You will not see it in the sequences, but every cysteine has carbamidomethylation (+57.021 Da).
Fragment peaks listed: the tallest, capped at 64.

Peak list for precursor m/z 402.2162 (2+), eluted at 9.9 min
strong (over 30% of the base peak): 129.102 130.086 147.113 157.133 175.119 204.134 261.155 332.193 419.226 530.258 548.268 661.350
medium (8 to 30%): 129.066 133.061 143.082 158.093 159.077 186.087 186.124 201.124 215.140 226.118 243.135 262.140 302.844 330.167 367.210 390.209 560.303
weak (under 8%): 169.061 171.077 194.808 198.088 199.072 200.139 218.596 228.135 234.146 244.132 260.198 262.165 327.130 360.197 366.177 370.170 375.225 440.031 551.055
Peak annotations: 147.113 (y1), 204.134 (y2), 261.155 (y3), 332.193 (y4), 419.226 (y5), 548.268 (y6), 661.350 (y7), 143.082 (b2), 129.102 (y1-H2O), 130.086 (y1-NH3), 186.124 (y2-H2O), 244.132 (y3-NH3), 530.258 (y6-H2O), 129.066 (int(AG)), 159.077 (int(SA)), 186.087 (int(AGG)), 215.140 (int(IE-CO)), 243.135 (int(IE)), 330.167 (int(IES))
Match: AAIESAGGK
Confidence in the match: near certain, 99%
Also possible: none
Modifications: none
Monoisotopic mass: 802.4185 Da
Precursor mass error: -0.8 ppm
Share of listed intensity explained: 70%
Backbone bonds with an ion: 7 of 8
Protein: Large ribosomal subunit protein uL15 (rplO, B4F1K3)
Location: 133-141
Order taken from the database: none

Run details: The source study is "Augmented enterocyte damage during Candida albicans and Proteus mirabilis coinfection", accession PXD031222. Species in the dataset: Candida albicans and Proteus mirabilis HI4320. Sample details: strain: HI4320; medium: KBM cell culture medium; treatment: none (unconditioned medium); time: 5 h. Cleaved with trypsin. MS/MS acquired on Q Exactive HF.